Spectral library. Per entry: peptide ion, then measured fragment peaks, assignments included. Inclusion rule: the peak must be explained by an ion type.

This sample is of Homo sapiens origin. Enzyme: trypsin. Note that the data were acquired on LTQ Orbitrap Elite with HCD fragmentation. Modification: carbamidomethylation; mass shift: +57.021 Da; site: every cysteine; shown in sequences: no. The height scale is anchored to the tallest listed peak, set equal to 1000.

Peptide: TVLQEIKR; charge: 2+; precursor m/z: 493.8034
[
173.1287 972 "a2"
175.1196 247 "y1"
183.1138 45 "b2-H2O"
201.1236 486 "b2"
303.2150 41 "y2"
328.6918 54 "y5-NH3++"
371.1944 42 "int. LQE"
393.7460 399 "y6++"
416.3008 76 "y3"
443.2810 71 "y7++"
528.3118 71 "y4-NH3"
545.3412 277 "y4"
673.4011 498 "y5"
786.4846 1000 "y6"
]
Confidence: firm

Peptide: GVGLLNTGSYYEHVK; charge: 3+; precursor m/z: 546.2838
[
129.1024 1000 "a2"
130.0863 25 "y1-NH3"
136.0757 104 "immonium Y"
147.1128 58 "y1"
157.0975 217 "b2"
214.1198 114 "b3"
246.1805 32 "y2"
284.1979 39 "int. GLL"
383.2404 81 "y3"
512.2820 67 "y4"
533.2541 28 "y9-H2O++"
542.2612 35 "y9++"
590.2783 50 "y10-H2O++"
590.7728 66 "y10-NH3++"
599.2839 44 "y10++"
646.8163 28 "y11-H2O++"
647.3190 50 "y11-NH3++"
655.8257 42 "y11++"
675.3481 125 "y5"
838.4061 69 "y6"
925.4441 87 "y7"
982.4653 239 "y8"
1083.5121 152 "y9"
1179.5323 23 "y10-H2O"
1180.5365 50 "y10-NH3"
1197.5582 133 "y10"
1310.6411 31 "y11"
]
Confidence: firm